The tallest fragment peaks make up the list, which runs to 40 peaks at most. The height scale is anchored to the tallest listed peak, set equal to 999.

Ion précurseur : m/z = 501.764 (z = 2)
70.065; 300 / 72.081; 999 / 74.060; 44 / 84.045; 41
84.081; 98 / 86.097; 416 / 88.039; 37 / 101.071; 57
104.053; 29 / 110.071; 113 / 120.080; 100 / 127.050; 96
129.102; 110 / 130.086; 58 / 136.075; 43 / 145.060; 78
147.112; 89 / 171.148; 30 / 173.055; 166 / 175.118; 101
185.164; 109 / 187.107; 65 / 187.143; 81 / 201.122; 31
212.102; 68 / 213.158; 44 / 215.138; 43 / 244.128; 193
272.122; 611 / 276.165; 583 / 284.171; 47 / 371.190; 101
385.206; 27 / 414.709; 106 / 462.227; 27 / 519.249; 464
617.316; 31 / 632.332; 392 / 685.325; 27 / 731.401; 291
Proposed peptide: DGVVLGADTR [0.99]
PTMs: none
Elemental formula: C41H71N13O16
Bond coverage: 7 of 9
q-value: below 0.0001
Protein match: Proteasome subunit beta (LOC115579010, A0A671XE49)
Taxon: Sparus aurata
Order not fixed by the main ion series: D1-G2, A7-D8
Peak labels:
175.118  y1
276.165  y2
462.227  y4
519.249  y5
632.332  y6
731.401  y7
173.055  b2
272.122  b3
371.190  b4
88.039  a1
145.060  a2
244.128  a3
185.164  VL-CO internal
213.158  VL internal
72.081  V immonium
74.060  T immonium
86.097  L/I immonium

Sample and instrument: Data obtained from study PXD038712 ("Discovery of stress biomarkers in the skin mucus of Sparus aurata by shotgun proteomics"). Derived from Sparus aurata. Sample details: material: skin mucus; treatment: repeated net-handling. Enzymatic digestion was performed using trypsin. Spectrometer: Q Exactive.